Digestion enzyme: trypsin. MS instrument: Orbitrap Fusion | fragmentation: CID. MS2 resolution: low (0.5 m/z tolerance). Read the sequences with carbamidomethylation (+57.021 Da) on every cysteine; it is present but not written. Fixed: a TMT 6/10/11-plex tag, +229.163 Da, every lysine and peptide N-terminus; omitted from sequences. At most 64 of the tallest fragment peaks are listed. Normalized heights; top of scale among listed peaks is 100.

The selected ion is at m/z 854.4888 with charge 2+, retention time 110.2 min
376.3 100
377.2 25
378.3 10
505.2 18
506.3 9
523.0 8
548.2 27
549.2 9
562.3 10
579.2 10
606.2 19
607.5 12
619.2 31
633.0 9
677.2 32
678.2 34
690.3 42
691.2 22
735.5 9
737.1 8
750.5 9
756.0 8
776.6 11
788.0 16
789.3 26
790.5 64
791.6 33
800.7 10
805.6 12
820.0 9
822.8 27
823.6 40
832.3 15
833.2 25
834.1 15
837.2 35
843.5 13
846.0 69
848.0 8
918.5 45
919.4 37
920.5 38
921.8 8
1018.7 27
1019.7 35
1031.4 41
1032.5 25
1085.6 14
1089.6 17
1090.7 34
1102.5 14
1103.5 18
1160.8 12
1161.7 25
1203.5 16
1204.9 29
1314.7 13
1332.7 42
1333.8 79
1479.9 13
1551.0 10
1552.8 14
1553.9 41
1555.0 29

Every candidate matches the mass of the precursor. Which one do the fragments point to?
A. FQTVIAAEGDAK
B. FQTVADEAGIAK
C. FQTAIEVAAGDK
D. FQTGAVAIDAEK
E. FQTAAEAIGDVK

Choose C, FQTAIEVAAGDK.

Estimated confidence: 99%
Interpreted peaks: y1 376.3, b2 505.2, y3 548.2, y3 isotope 549.2, b3 606.2, y4 619.2, b4 677.2, y5 690.3, y5 isotope 691.2, y6 789.3, b5 790.5, b5 isotope 791.6, y7 918.5, b7 1018.7, y8 1031.4, y8 isotope 1032.5, b8 1089.6, y9 1102.5, y10 1203.5, b11-H2O or y11-NH3 1314.7, b11 1332.7